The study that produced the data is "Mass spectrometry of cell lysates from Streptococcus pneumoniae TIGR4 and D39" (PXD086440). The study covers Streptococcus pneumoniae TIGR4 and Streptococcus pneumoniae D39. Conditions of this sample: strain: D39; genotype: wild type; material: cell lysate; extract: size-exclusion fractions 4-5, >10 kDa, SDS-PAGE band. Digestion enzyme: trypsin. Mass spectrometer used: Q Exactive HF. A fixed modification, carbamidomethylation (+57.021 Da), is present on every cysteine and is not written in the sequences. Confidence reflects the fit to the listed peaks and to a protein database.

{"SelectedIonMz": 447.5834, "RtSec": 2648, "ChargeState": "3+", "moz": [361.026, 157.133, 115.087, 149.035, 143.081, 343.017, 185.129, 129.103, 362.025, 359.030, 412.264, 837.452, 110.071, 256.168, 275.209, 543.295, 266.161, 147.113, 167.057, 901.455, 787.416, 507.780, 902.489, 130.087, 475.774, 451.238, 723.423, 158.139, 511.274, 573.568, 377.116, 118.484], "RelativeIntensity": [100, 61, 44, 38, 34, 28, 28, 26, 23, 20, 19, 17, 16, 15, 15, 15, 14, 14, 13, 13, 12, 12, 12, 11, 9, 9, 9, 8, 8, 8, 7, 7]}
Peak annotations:
y1 147.113
y2 275.209
y3 412.264
y6 787.416
y7 901.455
y7 2+ 451.238
y8 2+ 507.780
y9 2+ 543.295
b2 143.081
b3 256.168
y1-H2O 129.103
y1-NH3 130.087
y6-CH4SO 723.423
y8-CH4SO 2+ 475.774
a2 115.087
internal-NM[+15.9949]D 377.116
H immonium 110.071
Best candidate: AALALNM[+15.9949]DIHKK - weak; AALALNM[+15.9949]DLHKK - weak
The I/L forms fit the peaks equally well.